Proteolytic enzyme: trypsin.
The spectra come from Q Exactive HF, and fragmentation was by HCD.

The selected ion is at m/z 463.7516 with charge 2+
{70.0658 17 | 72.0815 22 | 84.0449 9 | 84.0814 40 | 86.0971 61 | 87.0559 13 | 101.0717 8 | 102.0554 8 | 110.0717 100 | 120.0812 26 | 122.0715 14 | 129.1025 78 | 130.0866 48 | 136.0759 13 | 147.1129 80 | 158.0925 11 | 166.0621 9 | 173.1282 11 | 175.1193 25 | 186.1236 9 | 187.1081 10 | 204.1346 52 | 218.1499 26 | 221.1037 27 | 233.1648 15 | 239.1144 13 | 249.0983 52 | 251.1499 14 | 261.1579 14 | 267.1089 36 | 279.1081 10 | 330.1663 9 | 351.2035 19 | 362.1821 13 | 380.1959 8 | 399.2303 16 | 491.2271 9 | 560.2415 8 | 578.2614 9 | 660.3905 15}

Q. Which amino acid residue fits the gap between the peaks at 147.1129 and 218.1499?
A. The match is alanine (A): gap 71.0370, residue mass 71.0371.

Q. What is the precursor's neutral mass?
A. By the relation M = (m/z − 1.00728) × 2, M is 925.489 Da.

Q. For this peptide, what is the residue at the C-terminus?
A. Residue: lysine (K).

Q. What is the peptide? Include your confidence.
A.
1. EHLESIAK - 99%

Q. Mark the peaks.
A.
110.0717 imm(H)
147.1129 y1
129.1025 y1-H2O
86.0971 imm(L/I)
249.0983 b2-H2O
130.0866 y1-NH3
84.0814 imm(K-NH3)
267.1089 b2
218.1499 y2
399.2303 y7++
660.3905 y6
251.1499 internal HL
362.1821 b3-H2O
239.1144 a2
578.2614 b5-H2O
491.2271 b4-H2O
84.0449 imm(E-H2O)
330.1663 internal LES
102.0554 a1
380.1959 b3